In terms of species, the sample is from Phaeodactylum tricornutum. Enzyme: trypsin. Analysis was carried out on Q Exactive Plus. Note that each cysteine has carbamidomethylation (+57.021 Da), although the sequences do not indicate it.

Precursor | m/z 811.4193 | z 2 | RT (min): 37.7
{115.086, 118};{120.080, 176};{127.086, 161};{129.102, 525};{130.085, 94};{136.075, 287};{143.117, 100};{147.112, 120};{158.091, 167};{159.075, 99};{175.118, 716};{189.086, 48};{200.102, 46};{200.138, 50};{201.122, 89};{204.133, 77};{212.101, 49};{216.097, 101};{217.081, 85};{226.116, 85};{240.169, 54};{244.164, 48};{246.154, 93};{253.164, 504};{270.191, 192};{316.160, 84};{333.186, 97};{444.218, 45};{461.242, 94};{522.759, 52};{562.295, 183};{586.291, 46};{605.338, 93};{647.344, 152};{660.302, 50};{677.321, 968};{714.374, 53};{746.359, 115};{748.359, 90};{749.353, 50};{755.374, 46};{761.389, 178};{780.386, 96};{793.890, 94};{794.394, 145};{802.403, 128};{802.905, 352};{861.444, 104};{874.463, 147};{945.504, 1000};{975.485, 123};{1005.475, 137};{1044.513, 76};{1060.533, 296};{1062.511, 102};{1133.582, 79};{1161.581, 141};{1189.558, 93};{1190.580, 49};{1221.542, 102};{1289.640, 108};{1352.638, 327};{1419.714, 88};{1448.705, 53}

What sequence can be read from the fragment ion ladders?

At charge 2+, a precursor m/z of 811.4193 gives a neutral mass of 1620.824 Da.

y series | from C-terminus | start H2O + H+ (19.018):
y1 175.118: +156.100 = R
y2 246.154: +71.036 = A
y3 333.186: +87.032 = S
y4 461.242: +128.056 = Q
y6 647.344: +186.102 = a gap that fits S + V (order open)
y7 761.389: +114.045 = N
y8 874.463: +113.074 = L/I
y9 945.504: +71.041 = A
y10 1060.533: +115.029 = D
y12 1352.638: +292.105 = a gap that fits E + Y (order open)
Gap from the last y ion to MH+: 269.19 = a gap that fits L/I + R (order open)

b series, N-terminal residue first, counted from a proton (1.007):
b2 270.191: +269.184 = a gap that fits L/I + R (order open)
b4 562.295: +292.104 = a gap that fits E + Y (order open)
b5 677.321: +115.026 = D
b6 748.359: +71.038 = A
b7 861.444: +113.085 = L/I
b8 975.485: +114.041 = N
b9 1062.511: +87.026 = S
b10 1161.581: +99.070 = V
b11 1289.640: +128.059 = Q
Final b -> MH+ less water: 314.18 = a gap that fits K + W (order open)

Sequence with mass gaps: (269.184 Da)(292.104 Da)DALNSVQSAR. Read L as L or I.

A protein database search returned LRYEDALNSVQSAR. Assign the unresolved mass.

Gap 269.184 -> LR (269.185)
Gap 292.104 -> YE (292.106)
Calculated mass 1620.822 Da; observed 1620.824 Da.

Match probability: 99%
Ion assignments: y1 at 175.118, y2 at 246.154, y3 at 333.186, y4 at 461.242, y6 at 647.344, y7 at 761.389, y8 at 874.463, y9 at 945.504, y10 at 1060.533, y12 at 1352.638, b2 at 270.191, b4 at 562.295, b5 at 677.321, b6 at 748.359, b7 at 861.444, b8 at 975.485, b9 at 1062.511, b10 at 1161.581, b11 at 1289.640, y1-NH3 at 158.091, y3-NH3 at 316.160, y4-NH3 at 444.218, y11-H2O^2 at 586.291, y13-NH3^2 at 746.359, b2-NH3 at 253.164, b5-NH3 at 660.302, b9-H2O at 1044.513, b9-H2O^2 at 522.759, a10 at 1133.582, p-H2O^2 at 802.403, p-NH3^2 at 802.905, int SA at 159.075, int QS at 216.097, Y immonium at 136.075